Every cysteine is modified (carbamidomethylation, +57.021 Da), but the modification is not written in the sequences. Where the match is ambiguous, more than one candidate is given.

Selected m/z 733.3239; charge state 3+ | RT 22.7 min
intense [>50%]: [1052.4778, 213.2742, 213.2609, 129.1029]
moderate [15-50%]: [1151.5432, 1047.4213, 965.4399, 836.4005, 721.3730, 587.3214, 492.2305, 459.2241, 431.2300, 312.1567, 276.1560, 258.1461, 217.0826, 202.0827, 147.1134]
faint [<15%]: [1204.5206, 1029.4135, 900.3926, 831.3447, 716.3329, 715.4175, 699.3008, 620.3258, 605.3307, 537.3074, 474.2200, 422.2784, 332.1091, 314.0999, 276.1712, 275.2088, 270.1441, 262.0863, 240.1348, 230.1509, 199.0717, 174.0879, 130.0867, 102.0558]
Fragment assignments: 102.06 = imm(E), 129.10 = y1-H2O, 130.09 = y1-NH3, 147.11 = y1, 174.09 = a2, 199.07 = int. SE-H2O, 202.08 = b2, 217.08 = int. SE, 230.15 = int. TK, 258.15 = y2-H2O, 276.16 = y2, 314.10 = b3-NH3, 332.11 = int. DSE, 459.22 = b4, 474.22 = y4-H2O, 492.23 = y4, 620.33 = y5, 699.30 = b6-NH3, 721.37 = y6, 831.34 = b7, 836.40 = y7, 965.44 = y8, 1029.41 = b9-H2O, 1047.42 = b9, 1052.48 = y9, 1151.54 = y10
Matches:
1) NSEKEQDSEVSEDTKSEEK (confidence 0.99)
Precursor error: -0.3 ppm
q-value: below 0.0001
Protein: SWI/SNF complex subunit SMARCC1 (SMARCC1, Q92922)
Species: Homo sapiens

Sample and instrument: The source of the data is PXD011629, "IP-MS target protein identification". Recorded for this sample: material: SDS-PAGE gel band of immunoprecipitate; treatment: immunoprecipitation with monoclonal antibody; extract: antibody pull-down, in-gel digest. Proteolysis: trypsin. Fragment ions were generated by HCD.